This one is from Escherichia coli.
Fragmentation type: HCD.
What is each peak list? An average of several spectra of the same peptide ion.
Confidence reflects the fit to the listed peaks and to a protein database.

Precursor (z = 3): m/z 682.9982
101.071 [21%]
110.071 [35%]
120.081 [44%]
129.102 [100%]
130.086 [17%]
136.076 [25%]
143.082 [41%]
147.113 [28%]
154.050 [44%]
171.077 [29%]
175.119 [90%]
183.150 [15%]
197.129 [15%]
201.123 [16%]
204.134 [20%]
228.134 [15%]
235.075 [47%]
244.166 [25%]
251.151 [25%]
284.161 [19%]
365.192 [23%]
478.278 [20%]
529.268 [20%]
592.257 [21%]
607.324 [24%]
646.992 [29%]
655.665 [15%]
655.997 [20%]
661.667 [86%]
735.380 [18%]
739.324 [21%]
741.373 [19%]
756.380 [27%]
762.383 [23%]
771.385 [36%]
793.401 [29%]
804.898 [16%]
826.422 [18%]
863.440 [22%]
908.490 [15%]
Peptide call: LHNIEQQ(deam)LLSMFGDTDGK
Est. probability: 90%
Next best: LHNIEQ(deam)QLLSMFGDTDGK (confidence 5%)
The fragments leave the site open.
PTMs: deamidation on Q7; Elemental formula: C88H139N23O31S; Explained intensity: 35%; Cleavages seen: 9 of 17; Protein match: Dye-decolorizing peroxidase YfeX (yfeX, P76536); Protein's organism: Escherichia coli; Order taken from the database: L1-H2, Q7-M11, G13-D16
Marked peaks (top candidate): 101.071 Imm-Q, 110.071 Imm-H, 120.081 Imm-F, 129.102 y1-H2O, 130.086 y1-NH3, 147.113 y1, 204.134 y2, 251.151 b2, 365.192 b3, 478.278 b4, 592.257 y6, 607.324 b5, 735.380 b6, 739.324 y7